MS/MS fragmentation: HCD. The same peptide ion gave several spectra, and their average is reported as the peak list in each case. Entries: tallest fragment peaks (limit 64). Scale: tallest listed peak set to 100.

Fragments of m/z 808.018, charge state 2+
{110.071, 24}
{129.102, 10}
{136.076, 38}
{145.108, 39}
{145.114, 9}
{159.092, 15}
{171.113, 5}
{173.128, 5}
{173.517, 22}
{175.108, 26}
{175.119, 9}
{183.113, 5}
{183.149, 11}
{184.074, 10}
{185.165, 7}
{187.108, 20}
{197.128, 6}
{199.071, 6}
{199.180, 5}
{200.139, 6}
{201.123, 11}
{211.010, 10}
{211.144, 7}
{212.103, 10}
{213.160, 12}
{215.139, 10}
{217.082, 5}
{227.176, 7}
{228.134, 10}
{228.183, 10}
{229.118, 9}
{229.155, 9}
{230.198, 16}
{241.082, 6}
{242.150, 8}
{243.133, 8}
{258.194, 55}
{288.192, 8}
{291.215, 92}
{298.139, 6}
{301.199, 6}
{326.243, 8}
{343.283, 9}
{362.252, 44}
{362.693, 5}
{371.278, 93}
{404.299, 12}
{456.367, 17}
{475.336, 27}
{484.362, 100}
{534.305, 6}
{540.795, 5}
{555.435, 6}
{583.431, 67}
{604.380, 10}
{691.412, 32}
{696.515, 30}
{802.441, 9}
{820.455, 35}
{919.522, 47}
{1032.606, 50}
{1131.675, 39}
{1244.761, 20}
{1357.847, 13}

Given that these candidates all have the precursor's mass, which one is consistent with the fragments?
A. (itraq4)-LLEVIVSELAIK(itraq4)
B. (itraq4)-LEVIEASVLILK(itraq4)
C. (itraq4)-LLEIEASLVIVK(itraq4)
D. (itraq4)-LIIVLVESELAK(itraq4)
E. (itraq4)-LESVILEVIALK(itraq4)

Answer: D

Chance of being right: 0.99
Peak identities: b3 484.36 | b2 371.28 | y1 291.22 | b4 583.43 | b1 258.19 | y8 1032.61 | y7 919.52 | y2 362.25 | y9 1131.68 | cleaved tag 145.11 | y6 820.46 | y5 691.41 | b5 696.52 | y3 475.34 | y10 1244.76 | a3 456.37 | a1 230.20 | y11 1357.85 | internal-IV 213.16 | internal-VE-28 201.12 | y4 604.38 | internal-EL-28 215.14 | a2 343.28 | internal-VE 229.12 | y6-18 802.44 | internal-IIV 326.24 | internal-EL 243.13 | internal-II 227.18 | internal-IV-28 185.17 | internal-ES-18 199.07 | a4 555.44 | internal-II-28 199.18 | internal-ES 217.08